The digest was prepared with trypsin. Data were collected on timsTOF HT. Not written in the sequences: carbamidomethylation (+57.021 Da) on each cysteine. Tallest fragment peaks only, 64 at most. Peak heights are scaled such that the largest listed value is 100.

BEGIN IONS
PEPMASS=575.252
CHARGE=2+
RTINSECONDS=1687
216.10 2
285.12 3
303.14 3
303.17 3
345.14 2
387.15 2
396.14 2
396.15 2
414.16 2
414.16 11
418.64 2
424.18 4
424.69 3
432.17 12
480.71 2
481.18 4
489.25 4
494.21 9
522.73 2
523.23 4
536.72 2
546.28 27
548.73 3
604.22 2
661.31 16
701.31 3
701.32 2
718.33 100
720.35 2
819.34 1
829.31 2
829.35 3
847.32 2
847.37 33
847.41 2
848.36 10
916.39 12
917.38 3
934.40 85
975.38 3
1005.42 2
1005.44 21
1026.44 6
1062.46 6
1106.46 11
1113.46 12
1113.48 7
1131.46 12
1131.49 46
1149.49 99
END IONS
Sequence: SGASEGDGWQR [firm, 99%]
Modified residues: none
Elemental formula: C46H68N16O19
Intensity explained: 77%
Cleavages seen: 10 of 10
Measured neutral mass: 1148.489 Da
Ion assignments: 303.17 [y2]; 489.25 [y3]; 546.28 [y4]; 661.31 [y5]; 718.33 [y6]; 847.37 [y7]; 424.18 [y7²⁺]; 934.40 [y8]; 1005.44 [y9]; 1062.46 [y10]; 216.10 [b3]; 432.17 [b5]; 604.22 [b7]; 847.32 [b9]; 975.38 [b10]; 701.31 [y6-NH3]; 829.35 [y7-H2O]; 916.39 [y8-H2O]; 917.38 [y8-NH3]; 494.21 [y9-H2O²⁺]; 522.73 [y10-H2O²⁺]; 285.12 [b4-H2O]; 414.16 [b5-H2O]; 829.31 [b9-H2O]; 1149.49 [precursor]; 345.14 [internal-GASE]